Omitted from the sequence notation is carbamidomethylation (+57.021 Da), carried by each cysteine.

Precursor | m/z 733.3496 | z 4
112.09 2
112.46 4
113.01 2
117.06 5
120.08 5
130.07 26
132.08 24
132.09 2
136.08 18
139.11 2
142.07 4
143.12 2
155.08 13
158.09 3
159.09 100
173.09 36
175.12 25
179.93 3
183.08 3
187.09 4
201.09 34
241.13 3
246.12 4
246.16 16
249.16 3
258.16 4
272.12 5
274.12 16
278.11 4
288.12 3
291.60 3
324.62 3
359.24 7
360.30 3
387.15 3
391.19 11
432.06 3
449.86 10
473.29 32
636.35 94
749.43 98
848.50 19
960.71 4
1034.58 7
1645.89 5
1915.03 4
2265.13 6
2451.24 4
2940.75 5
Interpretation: AEADTFMFGGHDTTASGLSWVLYNLAR
Confidence: 90%
Mods: none
Chemical formula: C131H192N34O41S
Precursor mass error: -0.4 ppm
Order not shown by the fragments: A1-E2, T5-S19
Fragment annotation: 159.09 Imm-W | 749.43 y6 | 636.35 y5 | 173.09 a2 | 201.09 b2 | 473.29 y4 | 175.12 y1 | 848.50 y7 | 136.08 Imm-Y | 274.12 int SW | 246.16 y2 | 1034.58 y8 | 359.24 y3 | 120.08 Imm-F | 272.12 b3 | 278.11 int YN | 246.12 int SW-CO | 387.15 b4 | 158.09 y1-NH3 | 288.12 int ADT | 183.08 b2-H2O | 112.09 Imm-R-NH3

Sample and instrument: Sample species: Homo sapiens. Protein cleavage by trypsin. Acquired with HCD fragmentation.